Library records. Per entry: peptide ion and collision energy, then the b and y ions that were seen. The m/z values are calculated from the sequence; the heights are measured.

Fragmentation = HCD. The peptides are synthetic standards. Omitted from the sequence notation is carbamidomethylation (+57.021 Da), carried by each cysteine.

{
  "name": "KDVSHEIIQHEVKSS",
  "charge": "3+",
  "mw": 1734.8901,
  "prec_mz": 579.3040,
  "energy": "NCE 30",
  "mzs": [106.050, 193.082, 244.129, 321.177, 343.198, 343.677, 348.669, 405.211, 420.245, 461.753, 525.783, 549.288, 567.289, 594.312, 653.841, 658.833, 686.347, 696.331, 697.357, 708.367, 746.891, 772.415, 804.405, 809.415, 814.405, 922.499, 927.489, 1050.558],
  "intensities": [0.375, 0.500, 0.250, 0.312, 0.125, 0.563, 0.312, 0.375, 0.187, 0.125, 0.187, 0.250, 0.500, 0.250, 0.187, 0.750, 0.563, 0.312, 0.375, 0.937, 0.375, 0.687, 1.000, 0.312, 0.187, 0.187, 0.250, 0.187],
  "label": ["y1", "y2", "b2", "y3", "b3", "y6++", "b6++", "b7++", "y4", "b8++", "b9++", "y5", "b5", "b10++", "y11++", "b11++", "y6", "b6", "y12++", "b12++", "y13++", "b13++", "y14++", "b7", "y7", "b8", "y8", "b9"]
}

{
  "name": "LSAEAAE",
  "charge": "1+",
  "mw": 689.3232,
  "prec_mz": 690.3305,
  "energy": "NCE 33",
  "mzs": [148.060, 201.123, 219.098, 272.160, 290.135, 401.203, 419.177, 472.240, 490.214, 543.277],
  "intensities": [0.973, 0.757, 1.000, 0.703, 0.459, 1.000, 0.162, 0.648, 0.081, 0.216],
  "label": ["y1", "b2", "y2", "b3", "y3", "b4", "y4", "b5", "y5", "b6"]
}

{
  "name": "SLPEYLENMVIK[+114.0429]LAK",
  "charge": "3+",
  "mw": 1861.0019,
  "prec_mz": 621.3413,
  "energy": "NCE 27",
  "mzs": [147.113, 201.123, 218.150, 331.234, 343.732, 393.266, 458.786, 515.807, 573.372, 636.871, 686.456, 718.403, 782.924, 785.524, 822.937, 831.450, 916.565, 946.452, 1030.608, 1159.650, 1272.734, 1435.798],
  "intensities": [0.050, 0.200, 0.070, 0.060, 0.070, 0.040, 0.010, 0.010, 0.170, 0.020, 0.400, 0.040, 0.020, 0.160, 0.060, 1.000, 0.050, 0.010, 0.060, 0.060, 0.030, 0.030],
  "label": ["y1", "b2", "y2", "y3", "y5++", "y6++", "y7++", "y8++", "y4", "y10++", "y5", "y11++", "y12++", "y6", "b13++", "y13++", "y7", "b8", "y8", "y9", "y10", "y11"]
}

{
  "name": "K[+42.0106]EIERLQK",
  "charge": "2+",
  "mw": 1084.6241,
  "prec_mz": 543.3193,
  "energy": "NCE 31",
  "mzs": [147.113, 275.171, 300.155, 393.745, 413.239, 470.267, 544.357, 673.399, 698.383, 786.483, 811.467, 915.526, 939.526],
  "intensities": [1.000, 0.070, 0.590, 0.060, 0.100, 0.110, 0.220, 0.400, 0.130, 0.960, 0.270, 0.480, 0.700],
  "label": ["y1", "y2", "b2", "y6++", "b3", "b7++", "y4", "y5", "b5", "y6", "b6", "y7", "b7"]
}